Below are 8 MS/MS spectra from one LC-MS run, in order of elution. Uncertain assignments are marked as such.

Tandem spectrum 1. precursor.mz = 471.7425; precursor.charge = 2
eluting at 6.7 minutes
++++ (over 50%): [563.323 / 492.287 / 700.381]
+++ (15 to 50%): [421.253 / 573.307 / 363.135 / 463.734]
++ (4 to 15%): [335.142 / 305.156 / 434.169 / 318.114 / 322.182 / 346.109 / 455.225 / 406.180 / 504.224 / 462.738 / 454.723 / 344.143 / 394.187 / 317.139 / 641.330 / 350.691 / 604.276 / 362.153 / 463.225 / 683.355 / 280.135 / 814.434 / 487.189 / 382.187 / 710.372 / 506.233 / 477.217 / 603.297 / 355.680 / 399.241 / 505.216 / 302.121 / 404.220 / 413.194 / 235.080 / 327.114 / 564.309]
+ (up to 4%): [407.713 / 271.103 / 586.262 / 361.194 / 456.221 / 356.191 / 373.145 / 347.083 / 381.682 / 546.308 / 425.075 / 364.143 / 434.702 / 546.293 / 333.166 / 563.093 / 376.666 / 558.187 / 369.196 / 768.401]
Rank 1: QNHAAVFR (99%)
Assigned peaks: y2 322.182, y3 421.253, y4 492.287, y5 563.323, y6 700.381, y6++ 350.691, y7 814.434, y7++ 407.713, y2-NH3 305.156, y3-NH3 404.220, y5-NH3 546.308, y6-NH3 683.355, b3-H2O 362.153, b3-NH3 363.135, b4-NH3 434.169, b5-H2O 504.224, b5-NH3 505.216, b6-H2O 603.297, b6-NH3 604.276, precursor-H2O++ 462.738, precursor-NH3++ 463.225, internal-HAA 280.135

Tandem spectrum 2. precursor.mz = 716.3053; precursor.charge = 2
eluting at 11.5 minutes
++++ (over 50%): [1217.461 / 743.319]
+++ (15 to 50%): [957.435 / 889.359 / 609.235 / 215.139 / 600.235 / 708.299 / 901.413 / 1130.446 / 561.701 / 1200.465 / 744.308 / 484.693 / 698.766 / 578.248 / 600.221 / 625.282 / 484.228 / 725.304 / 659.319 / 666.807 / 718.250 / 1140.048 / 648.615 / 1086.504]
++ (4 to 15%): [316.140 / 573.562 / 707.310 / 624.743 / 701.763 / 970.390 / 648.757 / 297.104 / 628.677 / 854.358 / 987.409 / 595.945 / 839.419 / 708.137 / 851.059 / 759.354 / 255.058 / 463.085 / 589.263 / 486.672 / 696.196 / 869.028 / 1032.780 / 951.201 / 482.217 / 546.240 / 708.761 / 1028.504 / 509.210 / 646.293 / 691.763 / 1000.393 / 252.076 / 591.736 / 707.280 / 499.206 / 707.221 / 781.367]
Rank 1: DTEEGPKEEDSPV (90%)
Assigned peaks: y2 215.139, y5 546.240, y9 957.435, y10 1086.504, b10 1130.446, b11 1217.461, b11++ 609.235, b9-H2O++ 499.206, b11-NH3 1200.465, b11-H2O++ 600.235, b12-H2O++ 648.757, precursor-H2O++ 707.310

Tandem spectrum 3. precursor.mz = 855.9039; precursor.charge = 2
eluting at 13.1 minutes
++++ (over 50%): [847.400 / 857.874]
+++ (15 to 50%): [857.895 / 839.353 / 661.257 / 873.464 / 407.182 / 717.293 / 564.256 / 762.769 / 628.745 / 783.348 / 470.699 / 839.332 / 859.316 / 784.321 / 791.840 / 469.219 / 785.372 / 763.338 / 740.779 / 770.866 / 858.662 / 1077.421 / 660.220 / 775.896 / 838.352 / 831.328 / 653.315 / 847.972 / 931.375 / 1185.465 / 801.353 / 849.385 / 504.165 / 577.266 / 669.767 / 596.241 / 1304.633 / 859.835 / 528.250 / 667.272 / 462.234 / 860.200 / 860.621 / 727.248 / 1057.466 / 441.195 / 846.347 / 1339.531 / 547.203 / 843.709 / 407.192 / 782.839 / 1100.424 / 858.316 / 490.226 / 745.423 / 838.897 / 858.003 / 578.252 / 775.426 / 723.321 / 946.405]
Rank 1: KYDTSQDEQNELLK (90%)
Assigned peaks: y7 873.464, y11 1304.633, b3 407.192, b6 723.321, b7 838.352, b11++ 669.767, y13-NH3++ 783.348, b4-H2O 490.226, b5-H2O 577.266, b5-NH3 578.252, b9-H2O 1077.421, b10-H2O++ 596.241, b11-NH3++ 661.257, precursor-NH3++ 847.400

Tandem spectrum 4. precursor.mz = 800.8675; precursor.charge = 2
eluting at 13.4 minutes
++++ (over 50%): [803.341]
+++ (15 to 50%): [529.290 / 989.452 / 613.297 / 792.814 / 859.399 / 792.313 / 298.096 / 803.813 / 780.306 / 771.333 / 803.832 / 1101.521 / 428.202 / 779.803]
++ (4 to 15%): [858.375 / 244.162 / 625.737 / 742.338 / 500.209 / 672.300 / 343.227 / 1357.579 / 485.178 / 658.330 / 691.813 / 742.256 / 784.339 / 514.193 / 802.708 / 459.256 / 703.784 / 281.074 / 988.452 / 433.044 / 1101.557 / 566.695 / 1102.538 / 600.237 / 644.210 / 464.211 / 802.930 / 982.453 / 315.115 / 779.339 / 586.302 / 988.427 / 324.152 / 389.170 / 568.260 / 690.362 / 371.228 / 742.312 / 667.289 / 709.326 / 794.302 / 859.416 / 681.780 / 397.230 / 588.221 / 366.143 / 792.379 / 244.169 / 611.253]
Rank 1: GQEGQIENSEADVPK (99%)
Assigned peaks: y2 244.169, y3 343.227, y5 529.290, y6 658.330, y8 859.416, y9 988.452, y10 1101.557, b5 500.209, b6 613.297, b7 742.338, b13 1357.579

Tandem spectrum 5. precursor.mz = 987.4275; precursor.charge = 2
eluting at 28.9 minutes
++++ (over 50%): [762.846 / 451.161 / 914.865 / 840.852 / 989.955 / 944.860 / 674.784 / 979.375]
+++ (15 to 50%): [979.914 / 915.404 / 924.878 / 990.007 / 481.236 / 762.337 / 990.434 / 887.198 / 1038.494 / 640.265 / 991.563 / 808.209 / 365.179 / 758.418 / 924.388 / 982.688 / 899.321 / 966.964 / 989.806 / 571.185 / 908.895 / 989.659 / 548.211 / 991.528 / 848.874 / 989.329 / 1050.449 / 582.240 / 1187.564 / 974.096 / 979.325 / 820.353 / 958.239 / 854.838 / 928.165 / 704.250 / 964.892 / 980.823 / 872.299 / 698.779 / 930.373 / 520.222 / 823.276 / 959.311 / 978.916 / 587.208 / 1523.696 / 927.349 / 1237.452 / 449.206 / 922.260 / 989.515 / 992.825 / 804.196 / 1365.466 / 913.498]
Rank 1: FMGDPSYEYEHTELQK (60%)
Assigned peaks: y12 1523.696, b4 451.161, b5 548.211, b8 927.349, a5 520.222, precursor-NH3++ 978.916

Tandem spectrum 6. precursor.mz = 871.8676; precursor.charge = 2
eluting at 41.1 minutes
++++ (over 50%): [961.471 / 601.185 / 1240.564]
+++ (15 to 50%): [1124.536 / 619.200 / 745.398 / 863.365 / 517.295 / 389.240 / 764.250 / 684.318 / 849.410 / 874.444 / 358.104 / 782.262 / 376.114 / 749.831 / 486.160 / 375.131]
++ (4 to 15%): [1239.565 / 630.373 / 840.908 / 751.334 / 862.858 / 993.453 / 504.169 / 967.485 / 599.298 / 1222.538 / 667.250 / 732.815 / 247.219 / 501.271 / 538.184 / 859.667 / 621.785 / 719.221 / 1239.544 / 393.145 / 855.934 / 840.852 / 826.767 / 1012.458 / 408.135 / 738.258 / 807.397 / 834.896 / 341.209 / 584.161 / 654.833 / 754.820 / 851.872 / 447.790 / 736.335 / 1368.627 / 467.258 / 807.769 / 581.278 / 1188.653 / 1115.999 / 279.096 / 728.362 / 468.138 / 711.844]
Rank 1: EDMQDYSEDLQEIK (99%)
Assigned peaks: y3 389.240, y4 517.295, y5 630.373, y6 745.398, y7 874.444, y8 961.471, y9 1124.536, y10 1239.565, y11++ 684.318, y12++ 749.831, b3 376.114, b4 504.169, b5 619.200, b6 782.262, y6-NH3 728.362, y10-NH3 1222.538, b3-H2O 358.104, b4-H2O 486.160, b5-H2O 601.185, b6-H2O 764.250, precursor-H2O++ 862.858, precursor-NH3++ 863.365, internal-DY 279.096, internal-DMQ 375.131

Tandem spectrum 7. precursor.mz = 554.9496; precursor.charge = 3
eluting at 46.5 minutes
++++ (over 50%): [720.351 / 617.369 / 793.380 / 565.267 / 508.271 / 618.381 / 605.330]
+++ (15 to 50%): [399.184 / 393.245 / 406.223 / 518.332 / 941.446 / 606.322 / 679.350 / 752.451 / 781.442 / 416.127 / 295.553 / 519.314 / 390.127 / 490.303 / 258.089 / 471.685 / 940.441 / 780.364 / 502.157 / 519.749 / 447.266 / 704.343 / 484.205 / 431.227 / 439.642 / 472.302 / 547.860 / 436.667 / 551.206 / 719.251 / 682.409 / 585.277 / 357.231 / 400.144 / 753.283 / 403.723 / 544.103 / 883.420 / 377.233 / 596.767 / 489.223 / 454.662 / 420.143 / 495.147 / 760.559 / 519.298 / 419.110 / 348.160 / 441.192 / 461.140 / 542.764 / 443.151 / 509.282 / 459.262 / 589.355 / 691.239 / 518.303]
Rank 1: APVHIVYYDPDVFK (99%)
Assigned peaks: y3 393.245, y4 508.271, y5 605.330, y6 720.351, y7 883.420, b5 518.303, b6 617.369

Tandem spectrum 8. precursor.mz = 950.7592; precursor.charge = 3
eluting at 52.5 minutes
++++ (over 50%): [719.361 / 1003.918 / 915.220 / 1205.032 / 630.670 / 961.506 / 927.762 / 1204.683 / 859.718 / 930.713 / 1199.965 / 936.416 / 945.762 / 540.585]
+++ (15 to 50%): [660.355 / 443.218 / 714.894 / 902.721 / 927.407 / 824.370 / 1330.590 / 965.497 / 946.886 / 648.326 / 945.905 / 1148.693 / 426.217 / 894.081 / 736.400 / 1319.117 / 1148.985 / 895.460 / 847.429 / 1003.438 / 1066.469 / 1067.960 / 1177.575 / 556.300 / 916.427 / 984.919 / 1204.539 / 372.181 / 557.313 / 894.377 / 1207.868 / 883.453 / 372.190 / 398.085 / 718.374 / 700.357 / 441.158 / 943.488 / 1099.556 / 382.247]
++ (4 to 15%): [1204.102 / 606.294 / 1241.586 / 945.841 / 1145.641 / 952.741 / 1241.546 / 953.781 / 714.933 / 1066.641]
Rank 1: ATAQALYQLSEDADNC(cam)ITMHENGAVK (90%)
Assigned peaks: y10 1099.556, y17++ 945.905, y19++ 1066.469, y21++ 1204.539, b4 372.190, b5 443.218, b6 556.300, b7 719.361, b8 847.429, y11-H2O 1241.586, y24-H2O++ 1330.590, b9-NH3 943.488, y21++ M+1 1205.032

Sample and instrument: Conditions of this sample: organism: Macaca fascicularis; material: sperm. Enzymatic digestion was performed using trypsin. Note that the instrument was timsTOF Pro.